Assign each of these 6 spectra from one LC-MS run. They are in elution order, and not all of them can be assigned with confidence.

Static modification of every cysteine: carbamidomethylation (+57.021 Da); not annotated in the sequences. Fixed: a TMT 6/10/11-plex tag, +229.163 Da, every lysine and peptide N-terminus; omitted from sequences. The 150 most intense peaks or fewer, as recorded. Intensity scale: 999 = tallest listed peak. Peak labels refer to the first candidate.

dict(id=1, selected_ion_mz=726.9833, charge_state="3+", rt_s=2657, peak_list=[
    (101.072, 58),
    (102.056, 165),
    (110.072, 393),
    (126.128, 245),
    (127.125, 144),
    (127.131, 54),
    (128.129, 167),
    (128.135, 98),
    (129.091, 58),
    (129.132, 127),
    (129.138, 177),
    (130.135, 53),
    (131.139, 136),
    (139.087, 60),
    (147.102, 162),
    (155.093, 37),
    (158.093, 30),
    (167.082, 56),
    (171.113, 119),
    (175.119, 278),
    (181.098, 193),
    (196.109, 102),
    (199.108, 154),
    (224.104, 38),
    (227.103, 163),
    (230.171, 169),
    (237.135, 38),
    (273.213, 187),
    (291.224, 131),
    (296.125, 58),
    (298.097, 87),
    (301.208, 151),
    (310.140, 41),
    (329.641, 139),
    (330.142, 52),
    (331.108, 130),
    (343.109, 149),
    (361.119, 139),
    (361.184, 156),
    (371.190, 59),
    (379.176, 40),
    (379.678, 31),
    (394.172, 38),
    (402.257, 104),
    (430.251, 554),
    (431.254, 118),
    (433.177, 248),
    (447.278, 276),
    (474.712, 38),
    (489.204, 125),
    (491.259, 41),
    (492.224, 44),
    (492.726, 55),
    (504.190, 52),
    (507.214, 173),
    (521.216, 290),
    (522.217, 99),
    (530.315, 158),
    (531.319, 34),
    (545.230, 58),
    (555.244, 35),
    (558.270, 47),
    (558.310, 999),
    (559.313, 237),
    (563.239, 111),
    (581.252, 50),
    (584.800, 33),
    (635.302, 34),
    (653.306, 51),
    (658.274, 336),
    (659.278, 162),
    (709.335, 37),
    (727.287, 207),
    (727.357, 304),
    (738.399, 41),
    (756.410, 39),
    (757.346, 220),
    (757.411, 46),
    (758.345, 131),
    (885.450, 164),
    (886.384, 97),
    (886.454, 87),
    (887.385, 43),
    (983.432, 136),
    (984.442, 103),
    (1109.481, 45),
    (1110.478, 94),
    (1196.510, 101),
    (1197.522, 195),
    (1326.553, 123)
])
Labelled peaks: [(101.072, "Imm-Q"), (102.056, "Imm-E"), (110.072, "Imm-H"), (126.128, "reporter ion"), (127.125, "reporter ion"), (127.131, "reporter ion"), (128.129, "reporter ion"), (128.135, "reporter ion"), (129.132, "reporter ion"), (129.138, "reporter ion"), (130.135, "reporter ion"), (131.139, "reporter ion"), (158.093, "y1-NH3"), (171.113, "int. PT-CO"), (175.119, "y1"), (181.098, "y3++"), (199.108, "int. PT"), (227.103, "int. PE"), (230.171, "whole tag"), (237.135, "int. VH"), (273.213, "a1"), (298.097, "int. HC"), (301.208, "b1"), (329.641, "y5++"), (330.142, "y5++ isotope"), (361.184, "y3"), (379.176, "y6++"), (379.678, "y6++ isotope"), (402.257, "a2"), (430.251, "b2"), (431.254, "b2 isotope"), (492.224, "y8++"), (504.190, "y4-NH3"), (521.216, "y4"), (522.217, "y4 isotope"), (530.315, "a3"), (531.319, "a3 isotope"), (555.244, "y10-H3PO4++"), (558.310, "b3"), (559.313, "b3 isotope"), (658.274, "y5"), (659.278, "y5 isotope"), (738.399, "b5-H2O"), (756.410, "b5"), (757.346, "y6"), (758.345, "y6 isotope"), (885.450, "b6"), (886.384, "y7"), (886.454, "b6 isotope"), (887.385, "y7 isotope"), (983.432, "y8"), (984.442, "y8 isotope"), (1109.481, "y10-H3PO4"), (1196.510, "b9")]
Ranked matches:
#1 AEQPTESGS[Phospho]PEVHCGER (confidence 0.98)

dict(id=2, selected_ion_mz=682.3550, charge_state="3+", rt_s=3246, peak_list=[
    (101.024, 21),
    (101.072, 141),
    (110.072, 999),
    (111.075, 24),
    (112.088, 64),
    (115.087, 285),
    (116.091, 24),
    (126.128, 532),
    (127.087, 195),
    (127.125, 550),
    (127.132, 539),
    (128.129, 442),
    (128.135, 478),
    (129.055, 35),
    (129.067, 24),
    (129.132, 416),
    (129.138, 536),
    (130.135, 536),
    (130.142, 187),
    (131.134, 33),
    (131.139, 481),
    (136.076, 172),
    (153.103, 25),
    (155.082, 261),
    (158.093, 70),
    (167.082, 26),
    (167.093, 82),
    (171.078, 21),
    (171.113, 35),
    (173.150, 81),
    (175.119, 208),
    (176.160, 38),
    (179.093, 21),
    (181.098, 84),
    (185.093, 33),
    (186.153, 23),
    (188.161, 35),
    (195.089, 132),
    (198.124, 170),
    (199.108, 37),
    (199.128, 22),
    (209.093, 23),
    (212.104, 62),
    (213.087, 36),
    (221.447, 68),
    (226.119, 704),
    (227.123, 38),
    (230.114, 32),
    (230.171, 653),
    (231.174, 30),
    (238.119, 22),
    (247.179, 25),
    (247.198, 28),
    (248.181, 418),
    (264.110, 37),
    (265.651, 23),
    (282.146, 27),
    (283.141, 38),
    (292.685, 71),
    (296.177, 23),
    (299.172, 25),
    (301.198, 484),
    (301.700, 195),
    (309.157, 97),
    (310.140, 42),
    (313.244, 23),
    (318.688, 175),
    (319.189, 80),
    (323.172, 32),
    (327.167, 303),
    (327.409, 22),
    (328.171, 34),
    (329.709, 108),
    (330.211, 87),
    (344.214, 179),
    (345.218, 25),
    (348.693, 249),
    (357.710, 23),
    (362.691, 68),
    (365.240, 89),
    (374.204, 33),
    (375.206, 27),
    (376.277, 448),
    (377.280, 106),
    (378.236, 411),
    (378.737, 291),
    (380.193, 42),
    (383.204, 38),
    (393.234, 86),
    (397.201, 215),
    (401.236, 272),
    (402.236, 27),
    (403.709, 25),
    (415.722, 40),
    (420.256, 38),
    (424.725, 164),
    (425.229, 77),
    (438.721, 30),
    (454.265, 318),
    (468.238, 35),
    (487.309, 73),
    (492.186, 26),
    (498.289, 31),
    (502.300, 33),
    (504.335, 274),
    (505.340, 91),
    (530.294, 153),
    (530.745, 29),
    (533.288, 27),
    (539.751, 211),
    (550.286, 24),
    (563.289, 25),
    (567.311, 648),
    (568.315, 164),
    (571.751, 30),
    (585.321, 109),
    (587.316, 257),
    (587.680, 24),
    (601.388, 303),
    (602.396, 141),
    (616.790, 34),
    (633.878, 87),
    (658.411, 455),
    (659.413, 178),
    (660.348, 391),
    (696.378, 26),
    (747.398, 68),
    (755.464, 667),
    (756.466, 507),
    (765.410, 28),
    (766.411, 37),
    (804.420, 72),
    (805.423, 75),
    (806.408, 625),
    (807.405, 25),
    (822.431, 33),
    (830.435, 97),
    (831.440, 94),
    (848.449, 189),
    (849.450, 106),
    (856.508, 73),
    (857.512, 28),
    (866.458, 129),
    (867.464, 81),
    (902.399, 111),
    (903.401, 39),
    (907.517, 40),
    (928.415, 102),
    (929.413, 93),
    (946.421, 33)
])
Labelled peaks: [(101.072, "Imm-Q"), (126.128, "reporter ion"), (127.125, "reporter ion"), (127.132, "reporter ion"), (128.129, "reporter ion"), (128.135, "reporter ion"), (129.132, "reporter ion"), (129.138, "reporter ion"), (130.135, "reporter ion"), (130.142, "reporter ion"), (131.134, "reporter ion"), (131.139, "reporter ion"), (230.171, "whole tag"), (231.174, "whole tag isotope"), (282.146, "int. PSP"), (283.141, "int. GPQ"), (292.685, "y3-NH3++"), (301.198, "y3++"), (301.700, "y3++ isotope"), (309.157, "int. PQT-H2O"), (327.167, "int. PQT"), (328.171, "int. PQT isotope"), (329.709, "y4++"), (330.211, "y4++ isotope"), (344.214, "b1"), (345.218, "b1 isotope"), (376.277, "y1"), (377.280, "y1 isotope"), (378.236, "y5++"), (378.737, "y5++ isotope"), (380.193, "int. PGPQ"), (401.236, "b2"), (402.236, "b2 isotope"), (487.309, "y2-NH3"), (498.289, "b3"), (504.335, "y2"), (505.340, "y2 isotope"), (567.311, "b4-H2O"), (568.315, "b4-H2O isotope"), (585.321, "b4"), (601.388, "y3"), (602.396, "y3 isotope"), (658.411, "y4"), (659.413, "y4 isotope"), (755.464, "y5"), (756.466, "y5 isotope"), (765.410, "b6-H2O"), (856.508, "y6"), (857.512, "y6 isotope"), (866.458, "b7-H3PO4"), (867.464, "b7-H3PO4 isotope"), (946.421, "b7-H2O")]
Ranked matches:
#1 NGPSPTT[Phospho]PQTPGPQK (confidence 0.55)
#2 NGPS[Phospho]PTTPQTPGPQK (confidence 0.25)
#3 NGPSPT[Phospho]TPQTPGPQK (confidence 0.20)

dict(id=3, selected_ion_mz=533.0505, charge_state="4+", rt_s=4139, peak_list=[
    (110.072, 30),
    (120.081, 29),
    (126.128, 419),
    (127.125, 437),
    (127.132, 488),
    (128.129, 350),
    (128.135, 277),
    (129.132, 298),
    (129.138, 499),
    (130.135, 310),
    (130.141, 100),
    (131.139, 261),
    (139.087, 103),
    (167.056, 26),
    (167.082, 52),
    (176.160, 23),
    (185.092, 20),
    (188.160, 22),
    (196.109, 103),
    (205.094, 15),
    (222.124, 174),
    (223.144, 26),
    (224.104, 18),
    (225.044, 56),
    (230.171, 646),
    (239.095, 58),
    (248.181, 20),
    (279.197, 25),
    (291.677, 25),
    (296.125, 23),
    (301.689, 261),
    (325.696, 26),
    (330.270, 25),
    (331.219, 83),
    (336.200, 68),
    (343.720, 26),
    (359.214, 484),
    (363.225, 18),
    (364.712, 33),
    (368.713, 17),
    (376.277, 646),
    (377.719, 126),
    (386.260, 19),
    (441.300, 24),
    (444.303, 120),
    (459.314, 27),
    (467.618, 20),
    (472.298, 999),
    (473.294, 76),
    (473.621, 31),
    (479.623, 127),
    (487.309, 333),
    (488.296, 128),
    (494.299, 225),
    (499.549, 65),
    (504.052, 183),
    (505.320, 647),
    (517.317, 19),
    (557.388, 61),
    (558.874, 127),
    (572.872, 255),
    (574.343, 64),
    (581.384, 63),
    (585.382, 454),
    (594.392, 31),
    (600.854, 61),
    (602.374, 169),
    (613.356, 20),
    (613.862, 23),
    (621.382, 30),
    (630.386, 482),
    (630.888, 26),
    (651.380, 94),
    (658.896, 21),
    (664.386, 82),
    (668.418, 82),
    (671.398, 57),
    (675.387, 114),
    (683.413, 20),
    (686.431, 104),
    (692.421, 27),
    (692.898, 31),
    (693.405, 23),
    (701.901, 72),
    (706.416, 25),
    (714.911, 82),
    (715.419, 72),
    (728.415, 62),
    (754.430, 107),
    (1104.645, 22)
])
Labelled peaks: [(126.128, "reporter ion"), (127.125, "reporter ion"), (127.132, "reporter ion"), (128.129, "reporter ion"), (128.135, "reporter ion"), (129.132, "reporter ion"), (129.138, "reporter ion"), (130.135, "reporter ion"), (130.141, "reporter ion"), (131.139, "reporter ion"), (230.171, "whole tag"), (301.689, "y3++"), (331.219, "a1"), (336.200, "y4-H3PO4++"), (359.214, "b1"), (376.277, "y1"), (441.300, "int. TK-H2O"), (444.303, "a2"), (459.314, "int. TK"), (472.298, "b2"), (473.294, "int. KD"), (487.309, "y2-H2O"), (488.296, "y2-NH3"), (505.320, "y2"), (557.388, "a3"), (572.872, "b6++"), (574.343, "int. TKD"), (585.382, "b3"), (602.374, "y3"), (621.382, "b7-H2O++"), (630.386, "b7++"), (630.888, "b7++ isotope"), (668.418, "b4-H2O"), (671.398, "y4-H3PO4"), (675.387, "int. TTKD"), (686.431, "b4")]
Ranked matches:
#1 ELITTKDTS[Phospho]PEK (confidence 0.98)

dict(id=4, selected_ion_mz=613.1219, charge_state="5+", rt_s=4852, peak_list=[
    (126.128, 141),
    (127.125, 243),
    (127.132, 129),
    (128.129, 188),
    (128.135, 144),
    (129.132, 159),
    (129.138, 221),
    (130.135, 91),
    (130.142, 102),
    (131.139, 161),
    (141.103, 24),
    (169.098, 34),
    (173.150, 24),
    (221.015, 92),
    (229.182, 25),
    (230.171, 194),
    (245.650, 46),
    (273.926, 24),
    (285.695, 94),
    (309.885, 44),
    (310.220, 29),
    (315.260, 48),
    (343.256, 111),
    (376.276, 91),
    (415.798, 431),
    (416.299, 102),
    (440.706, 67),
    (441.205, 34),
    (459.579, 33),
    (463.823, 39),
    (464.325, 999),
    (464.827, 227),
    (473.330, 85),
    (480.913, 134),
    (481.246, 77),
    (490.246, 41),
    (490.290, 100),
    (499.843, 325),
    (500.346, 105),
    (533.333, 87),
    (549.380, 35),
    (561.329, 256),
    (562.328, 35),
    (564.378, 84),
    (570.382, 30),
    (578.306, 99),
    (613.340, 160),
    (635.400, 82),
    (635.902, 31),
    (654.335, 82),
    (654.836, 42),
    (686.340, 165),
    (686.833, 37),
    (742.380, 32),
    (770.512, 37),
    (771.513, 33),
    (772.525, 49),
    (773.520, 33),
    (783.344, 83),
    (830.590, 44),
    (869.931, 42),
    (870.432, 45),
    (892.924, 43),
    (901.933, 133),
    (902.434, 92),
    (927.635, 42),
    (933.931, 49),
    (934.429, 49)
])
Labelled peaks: [(126.128, "reporter ion"), (127.125, "reporter ion"), (127.132, "reporter ion"), (128.129, "reporter ion"), (128.135, "reporter ion"), (129.132, "reporter ion"), (129.138, "reporter ion"), (130.135, "reporter ion"), (130.142, "reporter ion"), (131.139, "reporter ion"), (141.103, "int. AP-CO"), (169.098, "int. AP"), (230.171, "whole tag"), (309.885, "y4+++"), (310.220, "y4+++ isotope"), (315.260, "a1"), (343.256, "b1"), (376.276, "y1"), (415.798, "y3++"), (416.299, "y3++ isotope"), (464.325, "y4++"), (464.827, "y4++ isotope"), (490.290, "b2"), (499.843, "y5++"), (500.346, "y5++ isotope"), (533.333, "a3"), (549.380, "y6++"), (561.329, "b3"), (562.328, "b3 isotope"), (578.306, "b8++"), (635.400, "y8++"), (635.902, "y8++ isotope"), (686.340, "b10-H3PO4++"), (830.590, "y3"), (927.635, "y4"), (933.931, "b15-H3PO4++"), (934.429, "b15-H3PO4++ isotope")]
Ranked matches:
#1 IM[Oxidation]APPERDM[Oxidation]S[Phospho]PPEGDVAPPKK (confidence 0.99)

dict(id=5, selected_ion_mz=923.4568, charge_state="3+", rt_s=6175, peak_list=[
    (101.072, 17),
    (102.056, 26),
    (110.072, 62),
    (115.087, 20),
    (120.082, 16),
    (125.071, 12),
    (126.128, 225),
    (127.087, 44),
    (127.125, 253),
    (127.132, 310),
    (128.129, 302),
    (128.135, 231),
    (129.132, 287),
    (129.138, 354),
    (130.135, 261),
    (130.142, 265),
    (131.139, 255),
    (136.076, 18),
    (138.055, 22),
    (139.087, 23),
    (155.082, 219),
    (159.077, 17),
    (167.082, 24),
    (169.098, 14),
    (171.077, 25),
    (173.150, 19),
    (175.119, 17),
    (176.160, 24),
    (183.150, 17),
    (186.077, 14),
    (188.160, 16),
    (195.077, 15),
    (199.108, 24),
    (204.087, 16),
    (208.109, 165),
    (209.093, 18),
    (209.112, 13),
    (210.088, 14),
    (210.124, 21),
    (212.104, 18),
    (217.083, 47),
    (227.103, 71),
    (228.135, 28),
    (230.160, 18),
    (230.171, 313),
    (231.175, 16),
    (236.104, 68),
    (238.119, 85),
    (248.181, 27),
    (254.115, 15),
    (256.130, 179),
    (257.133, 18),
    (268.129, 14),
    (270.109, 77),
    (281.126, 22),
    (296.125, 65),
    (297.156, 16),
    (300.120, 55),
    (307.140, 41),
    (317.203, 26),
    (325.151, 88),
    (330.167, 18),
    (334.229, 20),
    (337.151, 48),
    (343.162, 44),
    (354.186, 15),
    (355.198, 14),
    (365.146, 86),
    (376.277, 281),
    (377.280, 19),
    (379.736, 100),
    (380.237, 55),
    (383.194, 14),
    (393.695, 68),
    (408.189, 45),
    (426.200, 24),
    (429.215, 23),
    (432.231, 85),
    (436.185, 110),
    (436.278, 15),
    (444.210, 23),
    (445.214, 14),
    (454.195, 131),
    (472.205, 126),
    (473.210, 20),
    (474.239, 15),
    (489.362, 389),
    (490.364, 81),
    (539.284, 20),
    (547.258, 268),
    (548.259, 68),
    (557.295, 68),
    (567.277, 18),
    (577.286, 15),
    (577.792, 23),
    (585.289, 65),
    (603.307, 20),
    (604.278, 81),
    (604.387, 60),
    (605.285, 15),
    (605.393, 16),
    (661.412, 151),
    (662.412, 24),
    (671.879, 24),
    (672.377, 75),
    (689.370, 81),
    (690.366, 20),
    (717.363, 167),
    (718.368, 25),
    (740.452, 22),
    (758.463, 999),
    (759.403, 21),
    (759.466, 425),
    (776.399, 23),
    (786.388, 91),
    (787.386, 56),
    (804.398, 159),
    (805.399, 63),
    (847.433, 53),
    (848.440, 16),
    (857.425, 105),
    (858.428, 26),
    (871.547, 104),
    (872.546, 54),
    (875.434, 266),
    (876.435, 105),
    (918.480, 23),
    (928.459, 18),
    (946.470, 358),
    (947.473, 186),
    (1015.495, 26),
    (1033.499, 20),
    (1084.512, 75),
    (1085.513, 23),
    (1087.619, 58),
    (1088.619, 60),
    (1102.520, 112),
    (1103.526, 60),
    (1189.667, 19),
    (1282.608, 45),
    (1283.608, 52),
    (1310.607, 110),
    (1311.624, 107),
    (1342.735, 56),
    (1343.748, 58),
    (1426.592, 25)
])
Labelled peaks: [(102.056, "Imm-E"), (126.128, "reporter ion"), (127.087, "int. PG-CO"), (127.125, "reporter ion"), (127.132, "reporter ion"), (128.129, "reporter ion"), (128.135, "reporter ion"), (129.132, "reporter ion"), (129.138, "reporter ion"), (130.135, "reporter ion"), (130.142, "reporter ion"), (131.139, "reporter ion"), (155.082, "int. PG"), (159.077, "int. SA"), (199.108, "int. PE-CO"), (209.093, "int. PE-H2O"), (217.083, "int. SE"), (227.103, "int. PE"), (230.171, "whole tag"), (231.175, "whole tag isotope"), (238.119, "int. PGT-H2O"), (256.130, "int. PGT"), (257.133, "int. PGT isotope"), (270.109, "int. PGD"), (317.203, "b1"), (330.167, "int. SEL"), (343.162, "int. PGTS"), (376.277, "y1"), (377.280, "y1 isotope"), (379.736, "y5++"), (380.237, "y5++ isotope"), (383.194, "int. LPGD"), (432.231, "b2"), (436.278, "y6++"), (472.205, "int. PGTSE"), (473.210, "int. PGTSE isotope"), (489.362, "y2"), (490.364, "y2 isotope"), (547.258, "b3"), (548.259, "b3 isotope"), (585.289, "int. PGTSEL"), (604.278, "b4"), (604.387, "y3"), (605.285, "b4 isotope"), (605.393, "y3 isotope"), (661.412, "y4"), (662.412, "y4 isotope"), (671.879, "y11++"), (689.370, "a5"), (717.363, "b5"), (718.368, "b5 isotope"), (740.452, "y5-H2O"), (758.463, "y5"), (759.466, "y5 isotope"), (776.399, "a6"), (786.388, "b6-H2O"), (787.386, "b6-H2O isotope"), (804.398, "b6"), (805.399, "b6 isotope"), (847.433, "a7"), (848.440, "a7 isotope"), (857.425, "b7-H2O"), (858.428, "b7-H2O isotope"), (871.547, "y6"), (872.546, "y6 isotope"), (875.434, "b7"), (876.435, "b7 isotope"), (918.480, "a8"), (928.459, "b8-H2O"), (946.470, "b8"), (947.473, "b8 isotope"), (1015.495, "b9-H2O"), (1033.499, "b9"), (1087.619, "y8"), (1088.619, "y8 isotope"), (1102.520, "b10-H3PO4"), (1103.526, "b10-H3PO4 isotope"), (1342.735, "y11"), (1343.748, "y11 isotope"), (1426.592, "b12")]
Ranked matches:
#1 SDDGLSAASS[Phospho]PEPGTSELPGDLK (confidence 0.98)

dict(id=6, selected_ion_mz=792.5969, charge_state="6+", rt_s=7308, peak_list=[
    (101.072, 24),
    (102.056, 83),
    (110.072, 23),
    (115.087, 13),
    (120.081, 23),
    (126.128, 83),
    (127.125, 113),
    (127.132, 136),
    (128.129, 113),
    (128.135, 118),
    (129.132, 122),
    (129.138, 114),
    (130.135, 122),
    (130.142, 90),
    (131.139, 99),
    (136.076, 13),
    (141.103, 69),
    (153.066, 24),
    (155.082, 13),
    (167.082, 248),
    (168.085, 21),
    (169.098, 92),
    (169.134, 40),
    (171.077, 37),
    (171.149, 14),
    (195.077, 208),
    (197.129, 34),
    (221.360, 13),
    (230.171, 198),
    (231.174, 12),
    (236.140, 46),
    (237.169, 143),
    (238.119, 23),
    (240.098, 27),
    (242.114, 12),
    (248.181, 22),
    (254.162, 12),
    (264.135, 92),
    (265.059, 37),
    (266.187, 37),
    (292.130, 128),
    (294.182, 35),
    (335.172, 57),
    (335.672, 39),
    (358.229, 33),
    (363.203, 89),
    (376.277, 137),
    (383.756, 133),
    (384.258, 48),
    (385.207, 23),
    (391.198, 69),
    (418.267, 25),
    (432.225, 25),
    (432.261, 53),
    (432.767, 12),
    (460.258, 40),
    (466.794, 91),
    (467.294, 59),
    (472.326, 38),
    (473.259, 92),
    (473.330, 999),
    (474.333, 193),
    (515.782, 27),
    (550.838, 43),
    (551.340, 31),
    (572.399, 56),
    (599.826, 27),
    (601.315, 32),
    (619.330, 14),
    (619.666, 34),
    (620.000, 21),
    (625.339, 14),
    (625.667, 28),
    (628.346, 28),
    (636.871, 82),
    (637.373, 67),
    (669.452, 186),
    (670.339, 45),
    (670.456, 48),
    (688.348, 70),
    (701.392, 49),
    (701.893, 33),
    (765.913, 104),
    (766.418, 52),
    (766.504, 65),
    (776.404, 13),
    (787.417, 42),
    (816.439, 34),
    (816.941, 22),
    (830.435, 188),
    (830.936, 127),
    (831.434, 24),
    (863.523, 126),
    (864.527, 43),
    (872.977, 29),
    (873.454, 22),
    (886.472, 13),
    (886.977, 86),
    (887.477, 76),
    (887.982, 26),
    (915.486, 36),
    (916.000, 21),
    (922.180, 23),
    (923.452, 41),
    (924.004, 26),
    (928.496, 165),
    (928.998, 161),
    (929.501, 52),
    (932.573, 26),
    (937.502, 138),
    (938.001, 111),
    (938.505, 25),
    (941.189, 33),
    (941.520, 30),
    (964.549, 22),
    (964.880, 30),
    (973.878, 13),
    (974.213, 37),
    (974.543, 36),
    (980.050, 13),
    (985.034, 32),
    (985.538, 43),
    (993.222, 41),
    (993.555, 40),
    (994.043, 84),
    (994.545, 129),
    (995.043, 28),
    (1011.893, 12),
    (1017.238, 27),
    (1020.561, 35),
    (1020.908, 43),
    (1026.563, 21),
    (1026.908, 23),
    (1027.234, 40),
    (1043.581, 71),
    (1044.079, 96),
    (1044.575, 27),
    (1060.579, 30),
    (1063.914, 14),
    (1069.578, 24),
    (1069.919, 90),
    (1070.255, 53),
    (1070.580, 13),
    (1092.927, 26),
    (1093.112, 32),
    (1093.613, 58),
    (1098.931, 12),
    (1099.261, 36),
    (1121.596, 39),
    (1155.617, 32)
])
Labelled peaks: [(101.072, "Imm-Q"), (102.056, "Imm-E"), (126.128, "reporter ion"), (127.125, "reporter ion"), (127.132, "reporter ion"), (128.129, "reporter ion"), (128.135, "reporter ion"), (129.132, "reporter ion"), (129.138, "reporter ion"), (130.135, "reporter ion"), (130.142, "reporter ion"), (131.139, "reporter ion"), (141.103, "int. AP-CO"), (169.098, "int. AP"), (169.134, "int. VP-CO"), (197.129, "int. VP"), (230.171, "whole tag"), (231.174, "whole tag isotope"), (237.169, "y2++"), (254.162, "int. PR"), (265.059, "int. PS[Phospho]"), (294.182, "int. PPV"), (358.229, "b1"), (376.277, "y1"), (383.756, "y5++"), (384.258, "y5++ isotope"), (418.267, "y6-H3PO4++"), (466.794, "y7-H3PO4++"), (467.294, "y7-H3PO4++ isotope"), (473.259, "b2"), (473.330, "y2"), (474.333, "y2 isotope"), (515.782, "y7++"), (550.838, "y9-H3PO4++"), (551.340, "y9-H3PO4++ isotope"), (572.399, "y3"), (599.826, "y9++"), (601.315, "b3"), (636.871, "b7++"), (637.373, "b7++ isotope"), (669.452, "y4"), (670.339, "b4-H2O"), (670.456, "y4 isotope"), (688.348, "b4"), (701.392, "b8++"), (701.893, "b8++ isotope"), (765.913, "b9++"), (766.418, "b9++ isotope"), (766.504, "y5"), (787.417, "b5"), (830.435, "b10++"), (830.936, "b10++ isotope"), (831.434, "b10++ 2nd isotope"), (886.977, "b11++"), (887.477, "b11++ isotope"), (887.982, "b11++ 2nd isotope"), (928.496, "b12-H2O++"), (928.998, "b12-H2O++ isotope"), (929.501, "b12-H2O++ 2nd isotope"), (932.573, "y7-H3PO4"), (937.502, "b12++"), (938.001, "b12++ isotope"), (938.505, "b12++ 2nd isotope"), (973.878, "b22+++"), (974.213, "b22+++ isotope"), (974.543, "b22+++ 2nd isotope"), (985.034, "b13-H2O++"), (985.538, "b13-H2O++ isotope"), (994.043, "b13++"), (994.545, "b13++ isotope"), (995.043, "b13++ 2nd isotope"), (1026.563, "b24+++"), (1043.581, "b14++"), (1044.079, "b14++ isotope"), (1044.575, "b14++ 2nd isotope"), (1069.578, "b25+++"), (1093.112, "b15++"), (1093.613, "b15++ isotope")]
Ranked matches:
#1 QDQSVQKEEELTLVVVPRPEGVGTESSTAPAPS[Phospho]PPVPK (confidence 0.99)

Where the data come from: Biological source: Mus musculus. Digestion was done with trypsin. The fragments were produced by HCD.